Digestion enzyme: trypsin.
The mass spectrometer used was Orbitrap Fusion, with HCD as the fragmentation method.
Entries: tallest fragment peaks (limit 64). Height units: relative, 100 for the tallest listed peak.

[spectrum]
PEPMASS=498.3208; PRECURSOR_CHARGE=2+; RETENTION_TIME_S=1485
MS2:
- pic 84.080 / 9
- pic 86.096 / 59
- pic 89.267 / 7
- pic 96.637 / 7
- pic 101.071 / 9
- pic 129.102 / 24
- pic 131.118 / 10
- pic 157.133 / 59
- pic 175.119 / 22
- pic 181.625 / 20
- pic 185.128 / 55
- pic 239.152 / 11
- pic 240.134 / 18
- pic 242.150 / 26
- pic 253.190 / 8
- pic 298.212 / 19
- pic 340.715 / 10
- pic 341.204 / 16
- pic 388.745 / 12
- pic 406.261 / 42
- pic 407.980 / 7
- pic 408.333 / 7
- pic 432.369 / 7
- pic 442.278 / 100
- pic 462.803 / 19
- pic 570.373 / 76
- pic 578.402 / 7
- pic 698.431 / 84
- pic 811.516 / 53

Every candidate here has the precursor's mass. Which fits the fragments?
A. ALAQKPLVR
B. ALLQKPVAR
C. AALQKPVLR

The answer is B, ALLQKPVAR.

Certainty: secure
Assigned peaks:
442.278	y4
698.431	y6
570.373	y5
157.133	a2
86.096	imm L/I
185.128	b2
811.516	y7
406.261	y7^2
242.150	internal-LQ
175.119	y1
462.803	y8^2
298.212	b3
341.204	y6-NH3^2
101.071	imm Q
84.080	imm K-NH3